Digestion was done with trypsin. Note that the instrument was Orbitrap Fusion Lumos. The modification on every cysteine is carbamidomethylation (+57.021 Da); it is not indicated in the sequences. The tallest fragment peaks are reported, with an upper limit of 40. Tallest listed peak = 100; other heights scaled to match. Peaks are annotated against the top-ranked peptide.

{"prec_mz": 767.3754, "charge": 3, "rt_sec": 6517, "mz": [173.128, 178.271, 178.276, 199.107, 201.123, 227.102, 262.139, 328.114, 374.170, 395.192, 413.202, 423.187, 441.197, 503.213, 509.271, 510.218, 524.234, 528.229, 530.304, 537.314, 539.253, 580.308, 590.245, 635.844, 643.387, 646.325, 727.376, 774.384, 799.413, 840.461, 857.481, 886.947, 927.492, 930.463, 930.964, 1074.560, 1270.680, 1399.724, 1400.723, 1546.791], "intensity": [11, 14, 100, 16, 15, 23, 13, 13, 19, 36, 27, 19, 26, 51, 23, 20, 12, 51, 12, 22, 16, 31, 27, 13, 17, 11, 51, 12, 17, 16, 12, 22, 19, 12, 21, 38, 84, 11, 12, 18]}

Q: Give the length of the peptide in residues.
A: A total of 20 residues.

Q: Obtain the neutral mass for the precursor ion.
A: Result 2299.104 Da; calc: (m/z − 1.00728) × 3.

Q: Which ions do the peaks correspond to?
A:
| m/z | ion |
|---|---|
| 509.271 | y4 |
| 580.308 | y5 |
| 727.376 | y6 |
| 840.461 | y7 |
| 927.492 | y8 |
| 1074.560 | y9 |
| 1270.680 | y11 |
| 635.844 | y11^2+ |
| 1399.724 | y12 |
| 1546.791 | y13 |
| 886.947 | y15^2+ |
| 930.463 | y16^2+ |
| 328.114 | b3 |
| 441.197 | b4 |
| 528.229 | b5 |
| 423.187 | b4-H2O |
| 510.218 | b5-H2O |
| 413.202 | a4 |
| 173.128 | internal IS-CO |
| 199.107 | internal PE-CO |
| 201.123 | internal IS |
| 227.102 | internal PE |
| 374.170 | internal PEF |
| 503.213 | internal PEFE |
| 930.964 | y16^2+ 13C |
| 1400.723 | y12 13C |

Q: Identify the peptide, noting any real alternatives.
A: [-17.0265]-QDTISPEFEPVFSLFAFTNK (99%)

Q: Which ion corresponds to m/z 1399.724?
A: For m/z 1399.724, the assignment is y12: the last 12 residues (EPVFSLFAFTNK), charge 1+.

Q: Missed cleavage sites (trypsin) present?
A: No missed cleavages.

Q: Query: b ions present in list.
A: b3, b4 and b5.

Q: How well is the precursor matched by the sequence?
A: Computed m/z 767.3756, giving -0.2 ppm error.